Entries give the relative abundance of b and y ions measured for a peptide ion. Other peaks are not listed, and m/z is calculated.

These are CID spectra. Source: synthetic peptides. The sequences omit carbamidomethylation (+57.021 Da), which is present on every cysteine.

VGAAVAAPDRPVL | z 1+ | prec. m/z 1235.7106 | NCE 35
1136.642=1 "y12"; 1104.616=8 "b12"; 1079.621=4 "y11"
1008.584=2 "y10"; 1005.548=1 "b11"; 937.547=4 "y9"
908.495=35 "b10"; 838.478=5 "y8"; 767.441=11 "y7"
752.394=3 "b9"; 696.404=11 "y6"; 637.367=6 "b8"
599.351=1 "y5"; 540.314=9 "b7"; 484.324=100 "y4"
469.277=4 "b6"; 398.240=2 "b5"

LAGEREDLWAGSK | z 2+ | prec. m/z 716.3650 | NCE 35
1318.639=1 "y12"; 1285.617=30 "b12"; 1247.601=6 "y11"
1198.585=38 "b11"; 1190.580=1 "y10"; 1141.564=75 "b10"
1070.526=64 "b9"; 1061.537=5 "y9"; 905.436=8 "y8"
884.447=40 "b8"; 776.394=8 "y7"; 771.363=100 "b7"
661.367=68 "y6"; 659.823=21 "y12 2+"; 656.336=8 "b6"
643.312=10 "b12 2+"; 624.304=22 "y11 2+"; 599.796=8 "b11 2+"
595.794=2 "y10 2+"; 571.285=8 "b10 2+"; 548.283=24 "y5"
535.767=5 "b9 2+"; 531.272=20 "y9 2+"; 527.294=6 "b5"
453.222=1 "y8 2+"; 386.185=1 "b7 2+"; 371.193=2 "b4"
362.203=33 "y4"; 331.187=1 "y6 2+"; 291.166=24 "y3"
242.150=1 "b3"; 234.145=6 "y2"

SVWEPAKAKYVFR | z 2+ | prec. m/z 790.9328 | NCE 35
1406.747=3 "b12"; 1394.758=4 "y11"; 1259.678=1 "b11"
1208.679=10 "y10"; 1160.610=1 "b10"; 1079.636=100 "y9"
997.547=2 "b9"; 982.583=6 "y8"; 911.546=9 "y7"
869.452=3 "b8"; 798.414=1 "b7"; 783.451=16 "y6"
747.417=3 "y12 2+"; 712.414=11 "y5"; 703.877=1 "b12 2+"
697.883=30 "y11 2+"; 670.320=1 "b6"; 630.343=1 "b11 2+"
604.843=5 "y10 2+"; 599.282=1 "b5"; 584.319=10 "y4"
540.322=52 "y9 2+"; 502.230=7 "b4"; 499.277=1 "b9 2+"
491.795=3 "y8 2+"; 456.277=4 "y7 2+"; 435.229=1 "b8 2+"
421.256=2 "y3"; 392.229=1 "y6 2+"; 373.187=5 "b3"
322.187=2 "y2"

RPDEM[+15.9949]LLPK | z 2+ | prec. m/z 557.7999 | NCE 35
968.487=1 "b8"; 958.491=3 "y8"; 871.434=100 "b7"
861.439=13 "y7"; 758.350=13 "b6"; 746.412=17 "y6"
645.266=4 "b5"; 617.369=3 "y5"; 498.231=5 "b4"
484.747=2 "b8 2+"; 479.749=1 "y8 2+"; 470.334=1 "y4"
436.221=3 "b7 2+"; 431.223=1 "y7 2+"; 379.679=4 "b6 2+"
369.188=15 "b3"; 357.250=3 "y3"; 323.137=1 "b5 2+"
309.188=1 "y5 2+"; 254.161=13 "b2"; 244.166=37 "y2"

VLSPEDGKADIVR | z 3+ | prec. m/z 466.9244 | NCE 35
1012.495=1 "b10"; 1002.521=1 "y9"; 897.468=1 "b9"
873.479=1 "y8"; 826.430=1 "b8"; 758.452=1 "y7"
701.430=1 "y6"; 698.336=1 "b7"; 650.349=4 "y12 2+"
641.314=2 "b6"; 593.807=100 "y11 2+"; 573.336=1 "y5"
563.293=1 "b11 2+"; 550.291=9 "y10 2+"; 526.287=1 "b5"
502.298=1 "y4"; 501.764=1 "y9 2+"; 449.237=1 "b9 2+"
437.243=1 "y8 2+"; 413.719=1 "b8 2+"; 387.271=1 "y3"
379.730=7 "y7 2+"; 351.219=1 "y6 2+"; 300.192=2 "b3"
287.171=1 "y5 2+"; 274.187=1 "y2"; 251.653=1 "y4 2+"
213.160=10 "b2"; 175.119=1 "y1"

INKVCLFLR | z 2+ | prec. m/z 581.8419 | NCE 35
1049.592=2 "y8"; 988.565=15 "b8"; 935.549=52 "y7"
875.481=6 "b7"; 807.455=93 "y6"; 728.412=13 "b6"
708.386=94 "y5"; 615.328=13 "b5"; 548.355=30 "y4"
525.300=49 "y8 2+"; 468.278=100 "y7 2+"; 455.298=41 "b4"
438.244=8 "b7 2+"; 435.271=26 "y3"; 404.231=3 "y6 2+"
364.710=3 "b6 2+"; 356.229=13 "b3"; 308.168=2 "b5 2+"
288.203=12 "y2"; 228.152=15 "b4 2+"; 228.134=15 "b2"
175.119=8 "y1"

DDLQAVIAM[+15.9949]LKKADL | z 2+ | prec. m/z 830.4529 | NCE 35
1528.804=1 "b14"; 1429.845=1 "y13"; 1413.777=1 "b13"
1342.740=4 "b12"; 1316.761=4 "y12"; 1214.645=4 "b11"
1188.702=28 "y11"; 1117.665=33 "y10"; 1086.550=17 "b10"
1018.597=67 "y9"; 973.466=12 "b9"; 905.512=58 "y8"
834.475=6 "y7"; 826.430=1 "b8"; 772.939=30 "y14 2+"
764.906=100 "b14 2+"; 755.393=26 "b7"; 715.426=78 "y13 2+"
707.392=23 "b13 2+"; 687.440=16 "y6"; 658.884=26 "y12 2+"
642.309=40 "b6"; 594.855=6 "y11 2+"; 574.356=18 "y5"
559.336=2 "y10 2+"; 543.241=41 "b5"; 472.204=8 "b4"
453.260=2 "y8 2+"; 446.261=27 "y4"; 344.145=10 "b3"
318.166=1 "y3"; 247.129=1 "y2"; 231.061=1 "b2"

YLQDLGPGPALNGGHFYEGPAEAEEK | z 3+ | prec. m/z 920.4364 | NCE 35
1986.934=1 "b19"; 1747.792=1 "y16"; 1637.807=1 "b16"
1634.708=1 "y15"; 1520.665=1 "y14"; 1463.644=1 "y13"
1353.680=1 "b14"; 1298.619=1 "y25 2+"; 1296.658=1 "b13"
1269.563=1 "y11"; 1242.577=7 "b24 2+"; 1242.077=7 "y24 2+"
1239.637=1 "b12"; 1178.056=17 "b23 2+"; 1178.048=17 "y23 2+"
1142.537=1 "b22 2+"; 1125.594=1 "b11"; 1122.495=2 "y10"
1120.535=14 "y22 2+"; 1063.993=100 "y21 2+"; 1035.482=68 "y20 2+"
1012.510=1 "b10"; 993.971=1 "b19 2+"; 986.955=4 "y19 2+"
965.460=1 "b18 2+"; 959.432=2 "y9"; 958.445=7 "y18 2+"
941.473=1 "b9"; 900.939=1 "b17 2+"; 874.400=3 "y16 2+"
844.420=1 "b8"; 830.389=3 "y8"; 819.407=1 "b16 2+"
817.858=4 "y15 2+"; 787.398=1 "b7"; 773.368=1 "y7"
760.836=2 "y14 2+"; 745.873=1 "b15 2+"; 732.326=1 "y13 2+"
703.815=1 "y12 2+"; 690.346=9 "b6"; 676.315=1 "y6"
635.285=1 "y11 2+"; 633.324=7 "b5"; 605.278=3 "y5"
520.240=3 "b4"; 480.219=1 "y9 2+"; 476.235=1 "y4"
405.213=1 "b3"; 405.198=1 "y3"; 387.187=1 "y7 2+"
277.155=1 "b2"; 276.155=1 "y2"

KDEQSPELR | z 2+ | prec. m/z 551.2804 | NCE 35
973.458=100 "y8"; 927.442=14 "b8"; 858.432=52 "y7"
814.358=86 "b7"; 729.389=36 "y6"; 685.315=6 "b6"
601.330=41 "y5"; 588.262=11 "b5"; 514.298=39 "y4"
501.230=6 "b4"; 487.233=25 "y8 2+"; 464.225=5 "b8 2+"
429.719=13 "y7 2+"; 417.246=3 "y3"; 407.682=3 "b7 2+"
373.172=10 "b3"; 365.198=3 "y6 2+"; 343.161=1 "b6 2+"
301.169=1 "y5 2+"; 288.203=90 "y2"; 251.119=2 "b4 2+"
244.129=10 "b2"; 175.119=9 "y1"

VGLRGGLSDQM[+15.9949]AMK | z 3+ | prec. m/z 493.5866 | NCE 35
1201.599=1 "b12"; 1130.562=1 "b11"; 1053.470=1 "y10"
996.449=1 "y9"; 983.527=1 "b10"; 855.468=3 "b9"
826.343=20 "y7"; 740.441=17 "b8"; 739.311=25 "y6"
690.342=100 "y13 2+"; 666.824=32 "b13 2+"; 661.831=45 "y12 2+"
653.409=50 "b7"; 624.284=24 "y5"; 605.289=5 "y11 2+"
601.303=22 "b12 2+"; 565.785=7 "b11 2+"; 540.325=12 "b6"
527.239=2 "y10 2+"; 498.728=2 "y9 2+"; 496.226=3 "y4"
492.267=1 "b10 2+"; 483.304=8 "b5"; 470.217=5 "y8 2+"
428.238=29 "b9 2+"; 426.282=5 "b4"; 413.675=38 "y7 2+"
370.724=18 "b8 2+"; 349.190=8 "y3"; 327.208=6 "b7 2+"
312.646=5 "y5 2+"; 278.153=8 "y2"; 270.666=2 "b6 2+"
270.181=2 "b3"; 242.156=1 "b5 2+"; 175.099=3 "y3 2+"
157.097=4 "b2"; 147.113=7 "y1"

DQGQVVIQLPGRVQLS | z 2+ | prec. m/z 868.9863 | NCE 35
1518.839=1 "b14"; 1493.880=1 "y14"; 1436.858=1 "y13"
1390.780=9 "b13"; 1308.800=4 "y12"; 1291.712=9 "b12"
1209.731=13 "y11"; 1135.611=2 "b11"; 1110.663=21 "y10"
1078.589=2 "b10"; 997.579=19 "y9"; 981.536=60 "b9"
869.520=1 "y8"; 816.465=83 "b15 2+"; 811.473=3 "y15 2+"
759.923=38 "b14 2+"; 756.436=100 "y7"; 747.444=3 "y14 2+"
740.394=14 "b7"; 718.933=1 "y13 2+"; 695.894=6 "b13 2+"
659.383=5 "y6"; 646.359=2 "b12 2+"; 627.310=10 "b6"
605.369=1 "y11 2+"; 602.362=4 "y5"; 528.241=7 "b5"
499.293=1 "y9 2+"; 446.261=3 "y4"; 429.173=3 "b4"
347.193=2 "y3"; 301.114=1 "b3"; 244.093=1 "b2"

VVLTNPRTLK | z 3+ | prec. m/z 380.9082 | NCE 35
881.520=1 "b8"; 829.489=1 "y7"; 780.473=1 "b7"
728.441=1 "y6"; 614.398=1 "y5"; 527.319=1 "b5"
521.324=8 "y9 2+"; 517.346=1 "y4"; 497.806=1 "b9 2+"
471.790=100 "y8 2+"; 415.248=5 "y7 2+"; 413.276=1 "b4"
390.740=1 "b7 2+"; 364.724=1 "y6 2+"; 361.245=1 "y3"
312.228=1 "b3"; 307.703=1 "y5 2+"; 260.197=1 "y2"
259.176=1 "y4 2+"; 199.144=11 "b2"; 181.126=1 "y3 2+"
147.113=1 "y1"